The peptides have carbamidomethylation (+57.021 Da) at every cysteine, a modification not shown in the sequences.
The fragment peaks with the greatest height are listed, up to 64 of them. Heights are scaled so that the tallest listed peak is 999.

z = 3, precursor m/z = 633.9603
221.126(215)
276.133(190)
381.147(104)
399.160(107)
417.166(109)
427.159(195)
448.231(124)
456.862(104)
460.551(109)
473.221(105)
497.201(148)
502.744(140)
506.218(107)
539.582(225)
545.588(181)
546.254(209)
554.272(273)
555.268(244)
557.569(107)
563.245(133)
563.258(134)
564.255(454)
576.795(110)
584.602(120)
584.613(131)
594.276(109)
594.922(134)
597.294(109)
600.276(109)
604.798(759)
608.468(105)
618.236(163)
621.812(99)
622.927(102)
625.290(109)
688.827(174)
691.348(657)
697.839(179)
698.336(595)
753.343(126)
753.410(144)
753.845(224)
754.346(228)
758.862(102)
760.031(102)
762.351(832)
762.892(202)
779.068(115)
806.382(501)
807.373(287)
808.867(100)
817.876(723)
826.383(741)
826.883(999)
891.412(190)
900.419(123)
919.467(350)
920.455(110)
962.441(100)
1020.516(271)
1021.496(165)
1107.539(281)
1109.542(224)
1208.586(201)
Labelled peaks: 448.231: y3+, 563.258: y4+, 691.348: y5+, 806.382: y6+, 919.467: y7+, 1020.516: y8+, 1107.539: y9+, 554.272: y9++, 1208.586: y10+, 604.798: y10++, 697.839: y11++, 762.351: y12++, 826.383: y13++, 506.218: b4+, 688.827: y11-H2O++, 753.343: y12-H2O++, 753.845: y12-NH3++, 817.876: y13-NH3++, 891.412: y14-NH3++, 221.126: a2+, 276.133: int. FQ, 754.346: y12-NH3++ isotope, 826.883: y13++ isotope
Match: TFQEWTSTLDKDCIR
Match confidence: very strong
Modifications: only the fixed ones | Elemental formula: C82H126N22O28S | Calculated mass: 1898.8833 Da | Matched intensity: 57% | Backbone bonds with an ion: 11 of 14 | Neutral mass: 1898.859 Da | Residues whose order the peaks leave open: T1-F2, C13-R15

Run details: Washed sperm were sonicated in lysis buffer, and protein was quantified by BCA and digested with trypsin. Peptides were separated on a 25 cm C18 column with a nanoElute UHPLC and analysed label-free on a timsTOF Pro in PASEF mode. The sample: organism: Macaca fascicularis; material: sperm. The peptides result from digestion with trypsin. MS/MS acquired on timsTOF Pro.